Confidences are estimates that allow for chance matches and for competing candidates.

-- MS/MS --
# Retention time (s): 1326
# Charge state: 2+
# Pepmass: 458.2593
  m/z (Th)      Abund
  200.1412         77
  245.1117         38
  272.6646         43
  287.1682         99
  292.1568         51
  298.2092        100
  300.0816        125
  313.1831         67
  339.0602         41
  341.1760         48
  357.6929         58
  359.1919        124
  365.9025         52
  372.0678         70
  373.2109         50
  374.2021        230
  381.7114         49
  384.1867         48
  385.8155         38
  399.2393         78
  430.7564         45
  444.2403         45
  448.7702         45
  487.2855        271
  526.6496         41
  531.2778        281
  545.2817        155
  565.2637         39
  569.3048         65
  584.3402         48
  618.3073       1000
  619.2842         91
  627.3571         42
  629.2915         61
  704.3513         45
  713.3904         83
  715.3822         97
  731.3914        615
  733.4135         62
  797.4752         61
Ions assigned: 245.11 = y2+ +PE | 373.21 = y3+ +K | 444.24 = y4+ +A | 531.28 = y5+ +S | 618.31 = y6+ +S | 731.39 = y7+ +L | 298.21 = b3+ +ALL | 713.39 = y7-H2O+ | 357.69 = y7-NH3++ | 287.17 = internal-SAK | 359.19 = internal-LSSA | 374.20 = internal-SSAK
Hits:
* ALLSSAKPE [99%]
Mods: none
Calculated monoisotopic mass: 914.5073 Da
Error: -3.5 ppm
Bonds covered: 6 of 8
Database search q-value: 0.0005
Source protein: FAD-linked oxidoreductase (CCNA_01277, A0A0H3C651)
Species: Caulobacter vibrioides
Specificity: one end was not made by the enzyme

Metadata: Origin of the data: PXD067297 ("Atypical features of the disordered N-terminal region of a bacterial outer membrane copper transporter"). Source organism: Caulobacter vibrioides NA1000. Sample conditions: strain: NA1000; medium: PYE. Proteolysis: trypsin. The mass spectrometer used for acquisition was timsTOF Pro.